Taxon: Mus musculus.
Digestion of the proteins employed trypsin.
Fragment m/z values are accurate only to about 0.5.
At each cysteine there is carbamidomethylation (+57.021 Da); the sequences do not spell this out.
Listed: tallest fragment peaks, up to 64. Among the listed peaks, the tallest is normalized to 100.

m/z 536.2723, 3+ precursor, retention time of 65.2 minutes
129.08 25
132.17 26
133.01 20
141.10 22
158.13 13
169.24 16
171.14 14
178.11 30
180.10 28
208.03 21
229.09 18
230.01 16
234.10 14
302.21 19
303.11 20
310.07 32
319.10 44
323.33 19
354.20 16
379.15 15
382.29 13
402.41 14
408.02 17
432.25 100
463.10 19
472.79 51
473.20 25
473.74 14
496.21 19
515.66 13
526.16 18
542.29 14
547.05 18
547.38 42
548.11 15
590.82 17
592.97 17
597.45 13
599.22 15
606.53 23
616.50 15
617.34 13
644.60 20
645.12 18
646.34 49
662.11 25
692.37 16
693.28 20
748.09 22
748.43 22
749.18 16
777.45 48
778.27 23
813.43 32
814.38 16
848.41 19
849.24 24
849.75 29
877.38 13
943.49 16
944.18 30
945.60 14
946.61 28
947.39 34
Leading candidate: QPTPTHPAMVDLSGR
Match probability: 0.99
Alternatives: none
Modifications: none
Formula: C68H111N21O22S
Calculated mass: 1605.7933 Da
Precursor error: +1.1 ppm
Share of listed intensity explained: 28%
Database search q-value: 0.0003
Organism: Mus musculus
Precursor neutral mass: 1605.795 Da
Stretches of unproven order: Q1-H6, S13-R15
Fragment annotation: {"432.25": "y4", "646.34": "y6", "777.45": "y7", "319.10": "y3", "547.38": "y5", "310.07": "b3-NH3", "473.20": "y9^2", "778.27": "y7 iso1", "848.41": "y8", "945.60": "y9", "158.13": "y1-NH3"}